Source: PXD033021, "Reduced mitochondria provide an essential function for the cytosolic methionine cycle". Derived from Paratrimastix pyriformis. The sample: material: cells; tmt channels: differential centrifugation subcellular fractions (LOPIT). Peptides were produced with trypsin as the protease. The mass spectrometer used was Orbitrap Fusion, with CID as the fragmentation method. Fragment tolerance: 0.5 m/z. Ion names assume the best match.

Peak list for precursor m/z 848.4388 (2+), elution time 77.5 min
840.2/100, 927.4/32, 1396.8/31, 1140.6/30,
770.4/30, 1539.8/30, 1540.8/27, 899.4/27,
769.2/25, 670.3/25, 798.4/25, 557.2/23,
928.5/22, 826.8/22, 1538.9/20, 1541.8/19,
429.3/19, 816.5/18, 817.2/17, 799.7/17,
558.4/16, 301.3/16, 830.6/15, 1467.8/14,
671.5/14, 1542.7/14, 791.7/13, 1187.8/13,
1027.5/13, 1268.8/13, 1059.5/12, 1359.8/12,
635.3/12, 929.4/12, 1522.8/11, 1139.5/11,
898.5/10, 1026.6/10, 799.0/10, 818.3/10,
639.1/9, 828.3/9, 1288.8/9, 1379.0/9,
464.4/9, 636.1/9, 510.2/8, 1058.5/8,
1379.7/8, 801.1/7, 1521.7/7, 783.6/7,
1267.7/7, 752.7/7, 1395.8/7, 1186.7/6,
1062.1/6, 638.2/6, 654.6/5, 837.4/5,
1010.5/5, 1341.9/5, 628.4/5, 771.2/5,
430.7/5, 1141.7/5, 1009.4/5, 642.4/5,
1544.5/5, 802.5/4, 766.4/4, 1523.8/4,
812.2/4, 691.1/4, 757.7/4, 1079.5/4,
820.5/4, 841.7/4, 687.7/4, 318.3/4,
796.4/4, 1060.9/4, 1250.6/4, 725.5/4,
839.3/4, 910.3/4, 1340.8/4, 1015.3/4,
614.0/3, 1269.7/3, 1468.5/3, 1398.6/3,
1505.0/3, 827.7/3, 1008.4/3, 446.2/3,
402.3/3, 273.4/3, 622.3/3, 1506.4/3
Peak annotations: 510.2 = y4, 638.2 = y5 +Q, 769.2 = y6 +M, 898.5 = y7 +E, 1139.5 = y9 +LQ, 1267.7 = y10 +Q, 429.3 = b2 +[TMT6plex]-AQ, 557.2 = b3 +Q, 670.3 = b4 +L, 798.4 = b5 +Q, 927.4 = b6 +E, 1058.5 = b7 +M, 1521.7 = b11, 1008.4 = y8-H2O, 1009.4 = y8-NH3, 1250.6 = y10-NH3, 642.4 = a4, 770.4 = a5, 840.2 = p-NH3++, 671.5 = b4 iso1, 928.5 = b6 iso1
Likeliest peptide: [TMT6plex]-AQQLQEMQTAYR
Estimated confidence: 0.99
PTMs: a TMT 6/10/11-plex tag on the N-terminus
Formula: C69[13C]4H119N20[15N]O23S
Theoretical neutral mass: 1694.8613 Da
Precursor error: +1.0 ppm
Backbone bonds with an ion: 8 of 11
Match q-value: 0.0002
Protein: Nucleoprotein TPR (PAPYR_10645, A0ABQ8U850)
Protein positions: 1209-1220
Organism: Paratrimastix pyriformis
Stretches of unproven order: A1-Q2, T9-Y11